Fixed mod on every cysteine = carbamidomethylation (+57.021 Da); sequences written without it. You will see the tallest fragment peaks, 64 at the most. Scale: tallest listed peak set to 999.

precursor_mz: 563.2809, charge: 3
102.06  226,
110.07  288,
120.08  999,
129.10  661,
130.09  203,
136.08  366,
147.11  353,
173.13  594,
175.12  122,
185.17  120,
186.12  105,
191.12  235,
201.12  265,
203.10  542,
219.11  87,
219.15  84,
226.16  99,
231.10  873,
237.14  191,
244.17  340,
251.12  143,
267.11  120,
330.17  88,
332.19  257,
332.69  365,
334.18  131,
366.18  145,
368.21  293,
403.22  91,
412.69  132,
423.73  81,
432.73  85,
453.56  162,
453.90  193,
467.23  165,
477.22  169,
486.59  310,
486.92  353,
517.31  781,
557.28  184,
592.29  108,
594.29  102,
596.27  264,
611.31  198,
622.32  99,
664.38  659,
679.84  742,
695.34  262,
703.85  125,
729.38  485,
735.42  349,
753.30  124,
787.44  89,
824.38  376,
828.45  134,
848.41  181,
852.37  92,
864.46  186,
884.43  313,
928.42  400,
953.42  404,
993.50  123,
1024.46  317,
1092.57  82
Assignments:
| m/z | ion |
|---|---|
| 102.06 | Imm-E |
| 110.07 | Imm-H |
| 120.08 | Imm-F |
| 129.10 | y1-18 |
| 130.09 | y1-17 |
| 147.11 | y1 |
| 186.12 | internal-GK |
| 191.12 | internal-AF-28 |
| 203.10 | a2 |
| 219.11 | internal-AF |
| 231.10 | b2 |
| 237.14 | internal-VH |
| 267.11 | internal-HE |
| 330.17 | b3 |
| 332.19 | y3 |
| 332.69 | y6^2 |
| 366.18 | internal-EVH |
| 368.21 | y7^2 |
| 412.69 | b7^2 |
| 423.73 | y8-18^2 |
| 432.73 | y8^2 |
| 453.56 | y12^3 |
| 453.90 | y12^3 iso1 |
| 467.23 | b4 |
| 477.22 | b8^2 |
| 486.59 | y13^3 |
| 486.92 | y13^3 iso1 |
| 517.31 | y5 |
| 557.28 | precursor-18^3 |
| 596.27 | b5 |
| 611.31 | y11^2 |
| 664.38 | y6 |
| 679.84 | y12^2 |
| 695.34 | b6 |
| 729.38 | y13^2 |
| 735.42 | y7 |
| 824.38 | b7 |
| 864.46 | y8 |
| 953.42 | b8 |
| 993.50 | y9 |
| 1024.46 | b9 |
| 1092.57 | y10 |
Call: TEVHEVEEAFGKGQK (prob. 0.99)
Formula: C73H114N20O26; Calculated mass: 1686.8213 Da; Mass error: -0.3 ppm; Matched intensity: 76%; Order not fixed by the main ion series: T1-E2, G11-K12, G13-Q14

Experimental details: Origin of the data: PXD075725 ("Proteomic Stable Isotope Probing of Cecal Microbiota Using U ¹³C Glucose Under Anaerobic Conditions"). Proteomic stable isotope probing was used to identify active members of mouse cecal microbiota that assimilate carbon from glucose. Cecal microbiota were incubated anaerobically in deoxygenated M9 medium with 100% U-13C glucose, and proteins were analysed by metaproteomics to measure 13C incorporation. Conditions of this sample: organism: mouse cecal microbiota; treatment: 100% U-13C glucose labelling; medium: deoxygenated M9 medium with 0.3 g/L sodium thioglycolate; setting: anaerobic incubation. Protease for the digest: trypsin. The fragmentation method was HCD, and the measurements were made on Orbitrap Fusion Lumos.